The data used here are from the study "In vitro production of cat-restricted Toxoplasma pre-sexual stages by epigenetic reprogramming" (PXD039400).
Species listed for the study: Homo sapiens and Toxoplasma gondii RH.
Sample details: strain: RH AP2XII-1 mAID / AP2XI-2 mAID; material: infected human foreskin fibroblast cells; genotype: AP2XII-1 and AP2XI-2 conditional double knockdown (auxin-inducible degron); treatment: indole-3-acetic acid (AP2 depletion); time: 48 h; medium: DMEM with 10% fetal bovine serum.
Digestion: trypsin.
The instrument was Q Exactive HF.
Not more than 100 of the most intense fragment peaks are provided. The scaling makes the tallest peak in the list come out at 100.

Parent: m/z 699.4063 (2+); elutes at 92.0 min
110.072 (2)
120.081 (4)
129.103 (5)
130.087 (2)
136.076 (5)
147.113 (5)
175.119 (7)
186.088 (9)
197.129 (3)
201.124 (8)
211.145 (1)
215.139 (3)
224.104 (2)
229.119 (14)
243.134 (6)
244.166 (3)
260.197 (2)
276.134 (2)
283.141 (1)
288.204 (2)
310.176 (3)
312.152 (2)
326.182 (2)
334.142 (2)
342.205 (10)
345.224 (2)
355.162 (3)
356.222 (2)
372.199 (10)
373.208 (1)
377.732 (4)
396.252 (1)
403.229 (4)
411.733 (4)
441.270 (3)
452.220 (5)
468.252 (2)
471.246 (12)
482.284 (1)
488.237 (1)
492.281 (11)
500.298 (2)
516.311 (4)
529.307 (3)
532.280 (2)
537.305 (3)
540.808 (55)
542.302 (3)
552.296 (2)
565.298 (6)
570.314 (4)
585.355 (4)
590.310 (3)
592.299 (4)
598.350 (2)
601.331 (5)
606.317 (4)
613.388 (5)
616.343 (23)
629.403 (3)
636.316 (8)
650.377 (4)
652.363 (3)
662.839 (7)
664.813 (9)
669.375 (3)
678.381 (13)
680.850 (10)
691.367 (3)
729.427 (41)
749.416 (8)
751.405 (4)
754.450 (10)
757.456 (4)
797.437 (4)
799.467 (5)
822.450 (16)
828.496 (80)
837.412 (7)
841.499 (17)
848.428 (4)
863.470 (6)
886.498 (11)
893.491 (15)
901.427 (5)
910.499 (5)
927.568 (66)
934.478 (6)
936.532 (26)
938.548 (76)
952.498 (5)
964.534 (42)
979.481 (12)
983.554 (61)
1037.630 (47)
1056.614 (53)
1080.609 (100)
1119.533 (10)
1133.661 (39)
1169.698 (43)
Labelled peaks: y1 +K 147.113, y3 +PE 373.208, y4 +R 529.307, y5 +S 616.343, y6 +L 729.427, y7 +V 828.496, y8 +V 927.568, y9 +E 1056.614, y10 +L 1169.698, y10++ 585.355, b2 +VE 229.119, b3 +L 342.205, b4 +E 471.246, b5 +V 570.314, b6 +V 669.375, y1-H2O 129.103, y1-NH3 130.087, b5-H2O 552.296, a2 201.124, internal LEVV 441.270
Proposed sequence: VELEVVLSRPEK
Probability correct: 99%
Mods: none; Chemical formula: C62H108N16O20; Mass error: +3.9 ppm; Bond coverage: 9 of 11; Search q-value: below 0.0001; Organism: Toxoplasma gondii; Precursor neutral mass: 1396.798 Da; Order taken from the database: V1-E2, P10-E11